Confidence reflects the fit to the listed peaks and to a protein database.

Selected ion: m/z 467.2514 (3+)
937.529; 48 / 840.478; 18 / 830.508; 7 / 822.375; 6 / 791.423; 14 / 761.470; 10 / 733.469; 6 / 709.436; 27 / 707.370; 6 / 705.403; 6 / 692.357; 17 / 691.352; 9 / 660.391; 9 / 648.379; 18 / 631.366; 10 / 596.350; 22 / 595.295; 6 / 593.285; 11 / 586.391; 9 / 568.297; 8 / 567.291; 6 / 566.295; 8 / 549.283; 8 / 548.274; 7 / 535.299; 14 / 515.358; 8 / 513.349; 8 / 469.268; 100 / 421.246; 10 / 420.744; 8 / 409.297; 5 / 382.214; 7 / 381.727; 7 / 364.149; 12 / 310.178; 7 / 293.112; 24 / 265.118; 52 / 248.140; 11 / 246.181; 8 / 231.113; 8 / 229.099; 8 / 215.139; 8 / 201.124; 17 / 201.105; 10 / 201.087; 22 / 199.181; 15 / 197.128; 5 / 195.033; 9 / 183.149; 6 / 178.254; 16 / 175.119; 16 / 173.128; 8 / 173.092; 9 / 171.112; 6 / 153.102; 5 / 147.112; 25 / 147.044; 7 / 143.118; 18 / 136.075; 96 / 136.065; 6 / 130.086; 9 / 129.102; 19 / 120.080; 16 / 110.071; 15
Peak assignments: {"147.11": "y1", "246.18": "y2", "173.13": "y3^2+", "596.35": "y5", "709.44": "y6", "840.48": "y7", "420.74": "y7^2+", "937.53": "y8", "469.27": "y8^2+", "293.11": "b2", "364.15": "b3", "129.10": "y1-H2O", "130.09": "y1-NH3", "265.12": "a2", "143.12": "int(AV-CO)", "171.11": "int(AV)", "173.09": "int(EA-CO)", "197.13": "int(VP)", "201.09": "int(EA)", "201.11": "int(PM-CO)", "229.10": "int(PM)", "593.29": "int(PMLHN)", "692.36": "int(PMLHNV)", "110.07": "Imm-H", "136.08": "Imm-Y"}
Best hit: YEAVPMLHNVVK
Estimated probability: 99%
Next best: -
Modified residues: none
Precursor error: -0.4 ppm
Backbone bonds with an ion: 9 of 11
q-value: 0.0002
Order taken from the database: Y1-E2, H8-N9

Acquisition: enzyme=trypsin. MS/MS fragmentation: HCD.